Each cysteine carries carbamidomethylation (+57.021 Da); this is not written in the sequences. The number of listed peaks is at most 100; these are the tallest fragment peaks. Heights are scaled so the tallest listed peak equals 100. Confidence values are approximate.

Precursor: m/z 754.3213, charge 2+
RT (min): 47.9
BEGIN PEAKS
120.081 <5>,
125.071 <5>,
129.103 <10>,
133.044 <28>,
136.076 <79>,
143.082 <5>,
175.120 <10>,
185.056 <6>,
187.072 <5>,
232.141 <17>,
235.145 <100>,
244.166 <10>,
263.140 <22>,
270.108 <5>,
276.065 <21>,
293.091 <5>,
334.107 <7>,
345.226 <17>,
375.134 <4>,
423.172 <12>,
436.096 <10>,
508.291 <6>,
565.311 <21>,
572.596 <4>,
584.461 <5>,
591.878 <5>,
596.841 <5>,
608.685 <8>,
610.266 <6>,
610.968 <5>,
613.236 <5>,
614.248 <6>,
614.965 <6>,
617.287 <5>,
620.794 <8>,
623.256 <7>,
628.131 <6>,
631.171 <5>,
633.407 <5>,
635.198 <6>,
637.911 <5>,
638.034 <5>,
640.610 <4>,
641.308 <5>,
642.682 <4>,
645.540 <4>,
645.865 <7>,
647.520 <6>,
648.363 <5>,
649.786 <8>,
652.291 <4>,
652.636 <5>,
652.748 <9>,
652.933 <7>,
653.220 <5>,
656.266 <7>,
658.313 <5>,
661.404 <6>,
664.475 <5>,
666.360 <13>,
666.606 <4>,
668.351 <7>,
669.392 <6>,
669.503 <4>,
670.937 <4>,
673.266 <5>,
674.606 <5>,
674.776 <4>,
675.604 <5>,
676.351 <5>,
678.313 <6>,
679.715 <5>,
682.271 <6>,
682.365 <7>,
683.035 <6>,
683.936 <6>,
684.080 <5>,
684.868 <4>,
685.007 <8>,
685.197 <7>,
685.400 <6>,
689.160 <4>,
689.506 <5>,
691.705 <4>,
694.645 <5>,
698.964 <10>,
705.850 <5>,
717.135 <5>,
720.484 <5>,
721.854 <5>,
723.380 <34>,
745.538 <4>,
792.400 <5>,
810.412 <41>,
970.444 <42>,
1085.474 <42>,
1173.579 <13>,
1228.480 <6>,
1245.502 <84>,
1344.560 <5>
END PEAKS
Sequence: YVCDCSGTGYLGR
Confidence: very high, 99%
Runners-up: none found
Mods: only the fixed ones | Precursor mass error: +3.2 ppm | Intensity explained: 59% | Residues the ladder does not order: none
Labelled peaks: 133.044 (imm C(cam)); 136.076 (imm Y); 175.120 (y1); 232.141 (y2); 235.145 (a2); 263.140 (b2); 276.065 (int CD); 345.226 (y3); 375.134 (int VCD); 423.172 (b3); 436.096 (int CDC); 508.291 (y4); 565.311 (y5); 614.248 (y11-18^2); 623.256 (y11^2); 666.360 (y6); 723.380 (y7); 792.400 (y8-18); 810.412 (y8); 970.444 (y9); 1085.474 (y10); 1228.480 (y11-17); 1245.502 (y11); 1344.560 (y12)

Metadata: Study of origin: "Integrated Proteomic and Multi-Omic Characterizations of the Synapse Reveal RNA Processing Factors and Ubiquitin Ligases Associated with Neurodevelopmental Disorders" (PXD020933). Organisms in this study: Homo sapiens and Mus musculus. Sample conditions: material: cortex; genotype: wild type; treatment: immunoprecipitation with anti-CUL3; time: adult; extract: immunoprecipitate. Protease for the digest: trypsin. Data were collected with HCD fragmentation on Q Exactive.